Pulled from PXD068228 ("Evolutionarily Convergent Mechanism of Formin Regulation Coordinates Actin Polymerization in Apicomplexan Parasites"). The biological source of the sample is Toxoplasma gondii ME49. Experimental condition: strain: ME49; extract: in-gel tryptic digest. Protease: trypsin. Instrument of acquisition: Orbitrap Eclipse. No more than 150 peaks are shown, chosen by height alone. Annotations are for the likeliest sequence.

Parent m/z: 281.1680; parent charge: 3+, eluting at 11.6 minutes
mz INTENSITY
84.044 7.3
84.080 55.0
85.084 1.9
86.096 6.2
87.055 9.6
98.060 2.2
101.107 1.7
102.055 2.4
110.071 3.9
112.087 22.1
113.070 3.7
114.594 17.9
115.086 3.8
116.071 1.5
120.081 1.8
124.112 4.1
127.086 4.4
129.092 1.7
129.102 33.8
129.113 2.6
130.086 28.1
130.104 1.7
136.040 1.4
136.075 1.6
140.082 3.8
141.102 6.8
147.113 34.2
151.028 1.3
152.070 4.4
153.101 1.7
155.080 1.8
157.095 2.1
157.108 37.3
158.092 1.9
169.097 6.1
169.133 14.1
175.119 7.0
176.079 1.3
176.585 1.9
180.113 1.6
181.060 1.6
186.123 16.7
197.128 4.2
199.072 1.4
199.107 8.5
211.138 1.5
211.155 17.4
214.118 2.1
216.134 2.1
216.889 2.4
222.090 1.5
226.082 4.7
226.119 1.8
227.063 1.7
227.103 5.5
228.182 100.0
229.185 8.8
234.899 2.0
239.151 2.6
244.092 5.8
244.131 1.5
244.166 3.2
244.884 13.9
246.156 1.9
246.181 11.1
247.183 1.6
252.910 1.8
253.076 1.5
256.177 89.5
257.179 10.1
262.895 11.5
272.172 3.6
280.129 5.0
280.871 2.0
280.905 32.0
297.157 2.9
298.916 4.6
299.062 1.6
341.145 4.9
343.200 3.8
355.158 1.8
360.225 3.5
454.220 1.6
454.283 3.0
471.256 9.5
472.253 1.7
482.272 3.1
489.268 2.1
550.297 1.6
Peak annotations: 228.182 a2, 256.177 b2, 84.080 imm(K-NH3), 147.113 y1, 129.102 y1-H2O, 130.086 y1-NH3, 112.087 imm(R-NH3), 186.123 internal NV-CO, 169.133 internal VP-CO, 246.181 y2, 257.179 b2 M+1, 87.055 imm(N), 471.256 y4-H2O, 229.185 a2 M+1, 199.107 internal PE-CO, 84.044 imm(E-H2O), 244.092 internal EN, 227.103 internal PE, 341.145 internal PEN, 226.082 internal EN-H2O, 197.128 internal VP, 343.200 y6 2+, 360.225 y3, 482.272 b4, 239.151 b2-NH3, 129.113 a1, 102.055 imm(E), 214.118 internal NV, 489.268 y4, 85.084 imm(K-NH3) M+1, 120.081 b2-NH3 2+, 101.107 imm(K), 130.104 y1-H2O M+1, 247.183 y2 M+1
Putative peptide: RVPENVK
Estimated confidence: high, 99%
Molecular formula: C36H64N12O11
Calculated monoisotopic mass: 840.4818 Da
Mass error: +0.5 ppm
Bonds covered: 6 of 6
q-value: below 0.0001
Observed mass: 840.482 Da